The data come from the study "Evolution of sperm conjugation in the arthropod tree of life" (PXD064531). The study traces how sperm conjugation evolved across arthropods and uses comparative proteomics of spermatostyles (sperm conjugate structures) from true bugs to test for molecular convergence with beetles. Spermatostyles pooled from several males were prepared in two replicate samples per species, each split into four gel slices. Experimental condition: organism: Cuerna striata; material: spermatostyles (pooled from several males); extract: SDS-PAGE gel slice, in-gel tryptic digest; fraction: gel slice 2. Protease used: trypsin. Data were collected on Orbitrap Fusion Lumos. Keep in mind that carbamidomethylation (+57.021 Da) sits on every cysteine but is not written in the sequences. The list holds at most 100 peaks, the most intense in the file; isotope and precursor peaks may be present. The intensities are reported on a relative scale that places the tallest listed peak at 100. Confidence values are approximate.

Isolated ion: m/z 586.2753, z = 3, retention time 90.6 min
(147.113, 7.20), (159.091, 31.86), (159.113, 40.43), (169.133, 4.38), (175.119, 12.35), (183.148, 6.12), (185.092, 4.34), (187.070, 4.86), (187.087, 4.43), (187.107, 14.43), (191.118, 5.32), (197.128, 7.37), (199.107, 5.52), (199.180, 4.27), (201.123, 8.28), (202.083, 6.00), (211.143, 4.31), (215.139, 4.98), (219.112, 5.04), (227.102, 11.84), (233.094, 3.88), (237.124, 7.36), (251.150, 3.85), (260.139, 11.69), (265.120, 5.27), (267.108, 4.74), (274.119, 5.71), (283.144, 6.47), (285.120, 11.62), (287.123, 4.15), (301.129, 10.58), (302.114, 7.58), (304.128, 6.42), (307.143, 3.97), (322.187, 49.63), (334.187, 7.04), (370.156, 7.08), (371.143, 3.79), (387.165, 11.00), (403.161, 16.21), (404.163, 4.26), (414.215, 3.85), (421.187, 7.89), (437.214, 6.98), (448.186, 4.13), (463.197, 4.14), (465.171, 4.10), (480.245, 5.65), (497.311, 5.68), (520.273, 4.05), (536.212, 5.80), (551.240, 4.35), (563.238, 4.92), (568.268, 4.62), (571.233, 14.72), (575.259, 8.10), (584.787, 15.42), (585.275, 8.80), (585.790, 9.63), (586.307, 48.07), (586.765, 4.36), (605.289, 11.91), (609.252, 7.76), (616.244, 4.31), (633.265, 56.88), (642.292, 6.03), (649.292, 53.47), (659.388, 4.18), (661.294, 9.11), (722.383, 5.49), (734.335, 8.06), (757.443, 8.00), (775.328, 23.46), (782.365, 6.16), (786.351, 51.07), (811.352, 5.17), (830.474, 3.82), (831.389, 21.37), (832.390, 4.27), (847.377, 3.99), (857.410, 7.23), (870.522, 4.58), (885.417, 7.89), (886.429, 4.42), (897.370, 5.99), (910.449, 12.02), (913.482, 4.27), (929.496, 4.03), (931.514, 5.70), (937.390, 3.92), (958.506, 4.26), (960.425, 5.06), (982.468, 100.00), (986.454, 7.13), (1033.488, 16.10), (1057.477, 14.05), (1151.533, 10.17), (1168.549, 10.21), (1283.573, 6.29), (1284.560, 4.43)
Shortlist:
- SVTWDWPVHPDDFR (0.99)
Modifications: none
Molecular formula: C82H109N21O23
Monoisotopic mass: 1755.8005 Da
Bonds covered: 10 of 13
Precursor neutral mass: 1755.804 Da
Stretches of unproven order: S1-V2, T3-W4, P10-D11
Fragment annotation:
mz,ion
159.091,imm(W)
159.113,a2
169.133,int. PV-CO
175.119,y1
187.107,b2
197.128,int. PV
201.123,int. VT
219.112,y3++
274.119,int. WD-CO
302.114,int. WD
322.187,y2
334.187,int. PVH
403.161,int. TWD
404.163,int. TWD 13C
437.214,y3
465.171,int. HPDD
642.292,y10++
649.292,y5
661.294,int. PVHPDD
786.351,y6
885.417,y7
982.468,y8
1151.533,y9-NH3
1168.549,y9
1283.573,y10